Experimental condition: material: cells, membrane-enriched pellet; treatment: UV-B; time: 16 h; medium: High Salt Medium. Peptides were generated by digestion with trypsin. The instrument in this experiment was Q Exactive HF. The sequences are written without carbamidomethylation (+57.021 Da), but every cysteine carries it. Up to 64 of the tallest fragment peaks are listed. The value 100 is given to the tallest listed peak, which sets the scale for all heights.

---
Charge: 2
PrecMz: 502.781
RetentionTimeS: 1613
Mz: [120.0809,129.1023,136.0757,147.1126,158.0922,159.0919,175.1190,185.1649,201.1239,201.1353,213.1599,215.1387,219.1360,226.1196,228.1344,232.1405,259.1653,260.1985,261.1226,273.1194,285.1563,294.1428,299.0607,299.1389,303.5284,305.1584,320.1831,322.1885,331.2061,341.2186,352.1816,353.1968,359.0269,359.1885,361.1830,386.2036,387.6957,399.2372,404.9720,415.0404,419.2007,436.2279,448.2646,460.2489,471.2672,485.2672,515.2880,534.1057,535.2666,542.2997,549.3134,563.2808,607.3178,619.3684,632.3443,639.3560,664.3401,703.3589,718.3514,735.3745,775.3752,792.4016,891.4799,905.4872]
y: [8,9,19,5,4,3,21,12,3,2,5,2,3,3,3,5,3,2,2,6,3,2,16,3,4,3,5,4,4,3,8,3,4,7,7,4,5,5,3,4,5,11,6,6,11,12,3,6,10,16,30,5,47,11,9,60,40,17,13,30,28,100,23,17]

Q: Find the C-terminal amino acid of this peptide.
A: The residue is arginine (R).

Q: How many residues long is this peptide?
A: 8 amino acid residues.

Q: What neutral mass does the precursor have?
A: Multiplying (m/z − 1.00728) by 2 gives a neutral mass of 1003.547 Da.

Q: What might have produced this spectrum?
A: VLQDINFR
Probability correct: 0.99

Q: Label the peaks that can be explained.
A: 120.08 immonium F; 158.09 y1-NH3+; 175.12 y1+; 185.16 a2+; 213.16 b2+; 228.13 internal IN; 305.16 y2-NH3+; 322.19 y2+; 341.22 b3+; 387.70 y6-H2O++; 419.20 y3-NH3+; 436.23 y3+; 549.31 y4+; 664.34 y5+; 775.38 y6-NH3+; 792.40 y6+; 905.49 y7+